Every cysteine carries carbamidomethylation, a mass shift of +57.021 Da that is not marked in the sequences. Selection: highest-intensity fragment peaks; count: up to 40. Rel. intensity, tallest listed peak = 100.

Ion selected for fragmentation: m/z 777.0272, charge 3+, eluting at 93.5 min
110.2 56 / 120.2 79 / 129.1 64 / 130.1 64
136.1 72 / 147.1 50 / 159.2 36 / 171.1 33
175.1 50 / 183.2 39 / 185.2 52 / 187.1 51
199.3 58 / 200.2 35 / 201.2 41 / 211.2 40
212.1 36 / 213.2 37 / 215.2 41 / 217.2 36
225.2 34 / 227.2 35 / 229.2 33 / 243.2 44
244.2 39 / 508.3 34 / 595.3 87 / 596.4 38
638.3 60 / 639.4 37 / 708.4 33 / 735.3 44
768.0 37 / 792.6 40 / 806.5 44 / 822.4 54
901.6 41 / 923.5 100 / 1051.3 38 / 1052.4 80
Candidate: M(+15.99)KDDEWN(+0.98)DIIETNLSSVFR
Posterior probability: 65%
Alternatives: M(+15.99)KDDEWN(+0.98)DILETNLSSVFR (30%)
These differ only by I and L, which have the same mass.
Marked peaks (best match): 120.2 = immonium F, 159.2 = immonium W, 175.1 = y1, 211.2 = y3²⁺, 508.3 = y4, 595.3 = y5, 596.4 = y5 isotope, 708.4 = y6, 822.4 = y7, 923.5 = y8, 1051.3 = b8, 1052.4 = y9

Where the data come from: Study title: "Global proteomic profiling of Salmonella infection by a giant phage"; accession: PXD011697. Species of origin: Salmonella phage SPN3US. Conditions of this sample: material: cells; medium: M9CA medium with glucose. Digestion: trypsin. Run on Orbitrap Fusion Lumos. MS2 resolution: low (0.5 m/z tolerance).